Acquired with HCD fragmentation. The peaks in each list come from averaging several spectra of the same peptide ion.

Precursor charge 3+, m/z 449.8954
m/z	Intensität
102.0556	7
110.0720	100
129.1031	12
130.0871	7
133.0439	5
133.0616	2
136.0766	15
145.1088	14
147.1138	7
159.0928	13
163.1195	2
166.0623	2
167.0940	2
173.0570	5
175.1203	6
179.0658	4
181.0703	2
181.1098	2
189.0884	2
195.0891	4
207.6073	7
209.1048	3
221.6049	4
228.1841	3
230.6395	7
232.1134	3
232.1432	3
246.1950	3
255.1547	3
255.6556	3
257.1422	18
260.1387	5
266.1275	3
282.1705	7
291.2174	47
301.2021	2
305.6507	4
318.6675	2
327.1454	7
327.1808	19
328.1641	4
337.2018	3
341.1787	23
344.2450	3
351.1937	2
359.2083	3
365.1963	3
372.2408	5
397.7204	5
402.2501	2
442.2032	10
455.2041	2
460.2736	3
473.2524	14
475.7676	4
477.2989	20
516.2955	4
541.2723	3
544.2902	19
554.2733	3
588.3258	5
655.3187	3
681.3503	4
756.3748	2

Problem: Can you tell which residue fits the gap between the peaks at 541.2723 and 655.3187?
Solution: Here the gap is 114.0464, a match for asparagine (N) with its residue mass of 114.0429.

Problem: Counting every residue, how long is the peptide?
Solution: 8 residues in total.

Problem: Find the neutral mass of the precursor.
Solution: Multiplying (m/z − 1.00728) by 3 gives a neutral mass of 1346.664 Da.

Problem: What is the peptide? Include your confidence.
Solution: [iTRAQ4plex]-HC[Carbamidomethyl]VNSEWK[iTRAQ4plex]
How sure: very high, 99%

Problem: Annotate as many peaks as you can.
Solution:
mz,ion
102.0556,immonium E
110.0720,immonium H
133.0439,immonium C(cam)
145.1088,intact tag
159.0928,immonium W
221.6049,b2++
230.6395,y2-NH3++
282.1705,b1+
291.2174,y1+
328.1641,b4++
442.2032,b2+
460.2736,y2-NH3+
477.2989,y2+
541.2723,b3+
588.3258,y3-H2O+
655.3187,b4+